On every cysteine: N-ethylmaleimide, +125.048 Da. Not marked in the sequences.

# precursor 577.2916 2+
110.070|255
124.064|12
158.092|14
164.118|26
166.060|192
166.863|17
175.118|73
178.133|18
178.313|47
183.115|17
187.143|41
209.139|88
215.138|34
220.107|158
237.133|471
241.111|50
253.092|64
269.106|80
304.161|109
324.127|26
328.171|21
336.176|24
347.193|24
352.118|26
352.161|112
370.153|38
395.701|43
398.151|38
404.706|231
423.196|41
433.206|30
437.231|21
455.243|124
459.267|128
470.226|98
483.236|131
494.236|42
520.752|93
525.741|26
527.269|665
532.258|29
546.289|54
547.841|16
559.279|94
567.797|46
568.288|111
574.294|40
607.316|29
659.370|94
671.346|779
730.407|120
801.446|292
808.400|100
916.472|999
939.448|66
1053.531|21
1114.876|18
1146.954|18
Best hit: LTMHPDGGLGR - toss-up, 50%; alternatively ITMHPDGGLGR - toss-up, 50%
Precursor neutral mass: 1152.569 Da
Annotated peaks under the best match:
m/z 110.070: immonium H
m/z 158.092: y1-17
m/z 175.118: y1
m/z 187.143: a2
m/z 215.138: b2
m/z 328.171: b3-18
m/z 336.176: y7^2+
m/z 370.153: internal TMH
m/z 395.701: y8-18^2+
m/z 404.706: y8^2+
m/z 455.243: a4
m/z 459.267: y5
m/z 470.226: y9^2+
m/z 483.236: b4
m/z 520.752: y10^2+
m/z 568.288: precursor-18^2+
m/z 574.294: y6
m/z 671.346: y7
m/z 808.400: y8
m/z 939.448: y9
Looks chimeric with: VHDAALLEER, charge 2, m/z 576.80; its peaks: b2 237.133, y2 304.161, b3 352.161, b4 423.196, y3 433.206, b5 494.236, y4 546.289, b6 607.316, y5 659.370, y6 730.407, y7 801.446, y8 916.472, y9 1053.531

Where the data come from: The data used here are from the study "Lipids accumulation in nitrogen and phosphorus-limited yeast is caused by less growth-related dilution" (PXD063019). The study's record names Yarrowia lipolytica and Rhodotorula toruloides. Sample details: strain: IFO0880; material: cells; method: label-free data-dependent acquisition, Orbitrap Fusion Lumos. The digesting enzyme was trypsin. Fragment ions were generated by HCD.